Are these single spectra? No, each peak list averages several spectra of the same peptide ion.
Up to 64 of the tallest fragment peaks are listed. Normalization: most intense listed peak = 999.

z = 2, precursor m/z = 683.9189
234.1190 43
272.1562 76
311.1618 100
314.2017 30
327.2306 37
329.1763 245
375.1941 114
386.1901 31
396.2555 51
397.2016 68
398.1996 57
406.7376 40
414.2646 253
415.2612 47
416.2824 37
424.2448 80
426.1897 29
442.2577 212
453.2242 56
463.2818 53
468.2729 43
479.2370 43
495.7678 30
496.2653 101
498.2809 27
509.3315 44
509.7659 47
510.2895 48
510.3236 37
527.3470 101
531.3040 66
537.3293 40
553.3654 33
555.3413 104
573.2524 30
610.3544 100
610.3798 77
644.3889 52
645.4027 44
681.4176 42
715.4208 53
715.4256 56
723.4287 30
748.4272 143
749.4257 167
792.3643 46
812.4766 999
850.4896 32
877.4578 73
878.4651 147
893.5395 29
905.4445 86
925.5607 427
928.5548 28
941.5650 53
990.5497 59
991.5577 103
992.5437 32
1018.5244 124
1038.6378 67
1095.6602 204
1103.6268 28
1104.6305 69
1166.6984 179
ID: SLAGILPAIDVIGK
Certainty: very strong
Molecular formula: C63H111N15O18
Intensity explained: 61%
Backbone bonds with an ion: 9 of 13
Annotated peaks:
  812.4766 y(8)
  925.5607 y(9)
  414.2646 a(5)
  329.1763 b(4)
  442.2577 b(5)
  1095.6602 y(11)
  1166.6984 y(12)
  555.3413 b(6)
  527.3470 a(6)
  496.2653 internal-PAIDV
  311.1618 b(4)-H2O
  424.2448 b(5)-H2O
  272.1562 b(3)
  397.2016 internal-PAID
  1038.6378 y(10)
  531.3040 y(5)
  715.4256 y(7)
  463.2818 y(9)²⁺
  644.3889 y(6)
  415.2612 a(5) iso1
  645.4027 y(6) iso1
  406.7376 y(8)²⁺
  537.3293 b(6)-H2O
  416.2824 y(4)
  723.4287 b(8)

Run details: Sample origin: Zea mays. Fragmented using CID.